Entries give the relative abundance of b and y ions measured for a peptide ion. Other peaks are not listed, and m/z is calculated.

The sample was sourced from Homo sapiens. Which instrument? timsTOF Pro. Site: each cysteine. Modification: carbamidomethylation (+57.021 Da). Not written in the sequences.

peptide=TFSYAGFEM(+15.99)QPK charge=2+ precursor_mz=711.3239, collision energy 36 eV
244.166 380 y2
249.123 313 b2
336.155 526 b3
372.224 313 y3
499.219 293 b4
519.260 380 y4
570.256 273 b5
627.277 253 b6
648.302 333 y5
795.371 300 y6
852.392 766 y7
923.429 999 y8
1086.492 73 y9
1173.525 260 y10

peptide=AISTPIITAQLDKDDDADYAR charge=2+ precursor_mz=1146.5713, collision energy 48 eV
246.156 560 y2
409.219 764 y3
470.261 489 b5
524.246 999 y4
583.345 764 b6
595.283 724 y5
696.429 459 b7
710.310 285 y6
797.477 112 b8
825.337 530 y7
868.514 632 b9
940.364 673 y8
1068.459 214 y9
1109.656 275 b11
1183.486 296 y10
1224.683 143 b12
1296.570 326 y11
1424.629 275 y12
1495.666 428 y13
1697.859 347 b16

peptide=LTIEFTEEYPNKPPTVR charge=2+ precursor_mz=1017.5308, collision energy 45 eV
328.223 470 b3
375.235 228 y3
457.266 514 b4
472.288 338 y4
569.341 999 y5
604.334 404 b5
697.436 95 y6
811.478 169 y7
834.424 213 b7
908.531 294 y8
963.467 73 b8
1071.595 272 y9
1126.530 478 b9
1200.637 169 y10
1329.680 323 y11

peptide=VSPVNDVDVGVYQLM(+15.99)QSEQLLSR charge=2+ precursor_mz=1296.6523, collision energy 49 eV
616.378 999 y5
711.367 157 b7
745.420 757 y6
832.452 328 y7
960.511 542 y8
1511.752 314 y12

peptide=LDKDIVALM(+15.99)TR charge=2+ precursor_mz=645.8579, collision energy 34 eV
229.118 194 b2
276.167 178 y2
357.213 167 b3
423.202 30 y3
472.240 999 b4
536.286 561 y4
585.324 405 b5
607.323 410 y5
684.393 138 b6
706.392 732 y6
755.430 76 b7
819.476 286 y7
868.514 192 b8
934.503 448 y8
1062.598 103 y9

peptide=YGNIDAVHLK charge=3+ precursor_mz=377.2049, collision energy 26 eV
221.092 703 b2
260.197 357 y2
335.135 571 b3
397.256 877 y3
448.219 255 b4
496.324 408 y4
567.361 235 y5
682.388 999 y6
795.472 520 y7